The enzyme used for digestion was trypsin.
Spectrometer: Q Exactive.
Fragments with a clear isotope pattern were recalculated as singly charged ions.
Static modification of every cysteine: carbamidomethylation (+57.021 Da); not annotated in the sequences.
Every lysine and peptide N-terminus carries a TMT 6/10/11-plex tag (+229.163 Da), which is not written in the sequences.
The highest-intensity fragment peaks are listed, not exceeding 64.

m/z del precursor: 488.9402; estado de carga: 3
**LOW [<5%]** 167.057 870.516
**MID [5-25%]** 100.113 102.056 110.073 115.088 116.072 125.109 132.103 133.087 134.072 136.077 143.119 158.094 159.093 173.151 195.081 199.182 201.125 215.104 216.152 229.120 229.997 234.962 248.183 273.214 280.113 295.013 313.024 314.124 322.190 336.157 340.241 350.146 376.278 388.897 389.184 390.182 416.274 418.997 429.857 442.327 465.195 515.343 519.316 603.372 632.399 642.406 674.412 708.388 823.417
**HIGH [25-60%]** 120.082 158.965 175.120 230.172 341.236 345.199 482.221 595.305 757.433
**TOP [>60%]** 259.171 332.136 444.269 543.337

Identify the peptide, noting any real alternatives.
DVVVDIICFR (prob. 0.99)

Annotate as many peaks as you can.
imm. F: 120.082
y1-NH3: 158.094
y1: 175.120
whole tag: 230.172
y2: 322.190
b1: 345.199
a2: 416.274
b2: 444.269
y3-NH3: 465.195
y3: 482.221
a3: 515.343
b3: 543.337
y4: 595.305
b4: 642.406
y5: 708.388
b5: 757.433
y6: 823.417
b6: 870.516

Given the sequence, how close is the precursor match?
From the calculated m/z, 488.9409, an error of -1.5 ppm follows.

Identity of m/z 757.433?
Peak at m/z 757.433, assigned b5: the first 5 residues (DVVVD), charge 1+.